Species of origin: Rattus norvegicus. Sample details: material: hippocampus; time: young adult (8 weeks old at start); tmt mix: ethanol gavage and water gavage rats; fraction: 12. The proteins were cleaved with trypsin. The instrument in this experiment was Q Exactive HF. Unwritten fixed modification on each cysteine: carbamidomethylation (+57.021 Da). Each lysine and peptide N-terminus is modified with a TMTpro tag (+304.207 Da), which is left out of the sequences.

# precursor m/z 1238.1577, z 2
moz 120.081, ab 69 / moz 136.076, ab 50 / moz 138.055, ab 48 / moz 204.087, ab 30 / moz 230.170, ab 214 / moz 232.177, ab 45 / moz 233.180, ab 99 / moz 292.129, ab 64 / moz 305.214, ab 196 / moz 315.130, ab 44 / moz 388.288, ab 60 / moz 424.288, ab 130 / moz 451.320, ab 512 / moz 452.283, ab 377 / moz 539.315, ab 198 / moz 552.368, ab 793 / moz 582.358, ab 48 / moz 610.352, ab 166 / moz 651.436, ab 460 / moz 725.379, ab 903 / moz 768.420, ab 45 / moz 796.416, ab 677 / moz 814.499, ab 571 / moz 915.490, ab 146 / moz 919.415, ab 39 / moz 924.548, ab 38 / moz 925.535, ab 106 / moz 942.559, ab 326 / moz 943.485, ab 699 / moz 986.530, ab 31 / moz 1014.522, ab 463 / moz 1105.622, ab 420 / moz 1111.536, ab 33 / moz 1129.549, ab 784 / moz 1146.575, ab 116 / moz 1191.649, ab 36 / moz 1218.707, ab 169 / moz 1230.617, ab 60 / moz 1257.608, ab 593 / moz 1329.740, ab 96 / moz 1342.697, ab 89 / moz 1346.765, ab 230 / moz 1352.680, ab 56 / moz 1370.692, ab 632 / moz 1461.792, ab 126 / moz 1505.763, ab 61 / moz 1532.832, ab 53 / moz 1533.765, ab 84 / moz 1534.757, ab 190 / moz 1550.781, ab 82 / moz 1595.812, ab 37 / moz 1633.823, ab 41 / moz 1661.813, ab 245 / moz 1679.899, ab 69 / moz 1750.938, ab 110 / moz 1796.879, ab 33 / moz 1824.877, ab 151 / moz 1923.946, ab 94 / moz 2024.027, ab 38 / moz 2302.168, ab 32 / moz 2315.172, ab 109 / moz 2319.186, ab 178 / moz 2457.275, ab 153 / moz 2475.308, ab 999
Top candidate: FSADAFADQLYQYVTK - secure
Formula: C103[13C]14H173N21[15N]4O33
Calculated monoisotopic mass: 2474.2979 Da
Mass error: +1.2 ppm
Share of listed intensity explained: 89%
Backbone bonds with an ion: 15 of 15
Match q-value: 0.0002
Organism: Rattus norvegicus
Order taken from the database: none
Fragment annotation:
moz 120.081, ab 69, id imm(F) / moz 136.076, ab 50, id imm(Y) / moz 138.055, ab 48, id ? / moz 204.087, ab 30, id ? / moz 230.170, ab 214, id ? / moz 232.177, ab 45, id ? / moz 233.180, ab 99, id ? / moz 292.129, ab 64, id int YQ / moz 305.214, ab 196, id whole tag / moz 315.130, ab 44, id int ADQ / moz 388.288, ab 60, id ? / moz 424.288, ab 130, id a1 / moz 451.320, ab 512, id y1 / moz 452.283, ab 377, id b1 / moz 539.315, ab 198, id b2 / moz 552.368, ab 793, id y2 / moz 582.358, ab 48, id a3 / moz 610.352, ab 166, id b3 / moz 651.436, ab 460, id y3 / moz 725.379, ab 903, id b4 / moz 768.420, ab 45, id a5 / moz 796.416, ab 677, id b5 / moz 814.499, ab 571, id y4 / moz 915.490, ab 146, id a6 / moz 919.415, ab 39, id ? / moz 924.548, ab 38, id y5-H2O / moz 925.535, ab 106, id y5-NH3 / moz 942.559, ab 326, id y5 / moz 943.485, ab 699, id b6 / moz 986.530, ab 31, id a7 / moz 1014.522, ab 463, id b7 / moz 1105.622, ab 420, id y6 / moz 1111.536, ab 33, id b8-H2O / moz 1129.549, ab 784, id b8 / moz 1146.575, ab 116, id ? / moz 1191.649, ab 36, id ? / moz 1218.707, ab 169, id y7 / moz 1230.617, ab 60, id ? / moz 1257.608, ab 593, id b9 / moz 1329.740, ab 96, id y8-NH3 / moz 1342.697, ab 89, id a10 / moz 1346.765, ab 230, id y8 / moz 1352.680, ab 56, id b10-H2O / moz 1370.692, ab 632, id b10 / moz 1461.792, ab 126, id y9 / moz 1505.763, ab 61, id a11 / moz 1532.832, ab 53, id y10 / moz 1533.765, ab 84, id b11 / moz 1534.757, ab 190, id ? / moz 1550.781, ab 82, id ? / moz 1595.812, ab 37, id ? / moz 1633.823, ab 41, id a12 / moz 1661.813, ab 245, id b12 / moz 1679.899, ab 69, id y11 / moz 1750.938, ab 110, id y12 / moz 1796.879, ab 33, id a13 / moz 1824.877, ab 151, id b13 / moz 1923.946, ab 94, id b14 / moz 2024.027, ab 38, id y15 / moz 2302.168, ab 32, id ? / moz 2315.172, ab 109, id ? / moz 2319.186, ab 178, id ? / moz 2457.275, ab 153, id ? / moz 2475.308, ab 999, id p